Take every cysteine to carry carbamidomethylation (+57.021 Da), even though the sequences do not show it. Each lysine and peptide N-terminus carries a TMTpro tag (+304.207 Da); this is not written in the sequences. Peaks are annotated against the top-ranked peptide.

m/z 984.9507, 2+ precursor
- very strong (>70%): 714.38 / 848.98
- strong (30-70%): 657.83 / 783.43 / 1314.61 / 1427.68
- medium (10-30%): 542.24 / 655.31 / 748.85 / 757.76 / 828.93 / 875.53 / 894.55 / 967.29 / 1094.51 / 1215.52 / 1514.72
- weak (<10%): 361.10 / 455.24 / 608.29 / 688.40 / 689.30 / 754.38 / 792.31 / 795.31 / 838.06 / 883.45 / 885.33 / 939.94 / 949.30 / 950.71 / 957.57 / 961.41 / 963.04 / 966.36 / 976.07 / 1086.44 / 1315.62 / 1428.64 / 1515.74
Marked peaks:
455.24  y3 +CLY
542.24  y4 +S
655.31  y5 +L
754.38  y6 +V
883.45  y7 +E
957.57  b5
1086.44  b6 +E
1215.52  b7 +E
1314.61  b8 +V
1427.68  b9 +L
1514.72  b10 +S
976.07  p-H2O^2
1315.62  b8+i
1428.64  b9+i
1515.74  b10+i
Putative IDs:
1. FECSEEEVLSCLY, 99%
Modified residues: only the fixed ones; Molecular formula: C79[13C]7H130N16[15N]2O30S2; Calculated monoisotopic mass: 1967.8817 Da; Bonds covered: 6 of 12; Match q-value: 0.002; Species: Rattus norvegicus; Neutral mass: 1967.887 Da; Cleavage: one end was not made by the enzyme

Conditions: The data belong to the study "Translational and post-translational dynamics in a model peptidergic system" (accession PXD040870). Organism: Rattus norvegicus. Peptides were generated by digestion with trypsin. The fragmentation method was CID, and the measurements were made on Orbitrap Fusion Lumos. The fragment scans are low resolution (about ±0.5 m/z).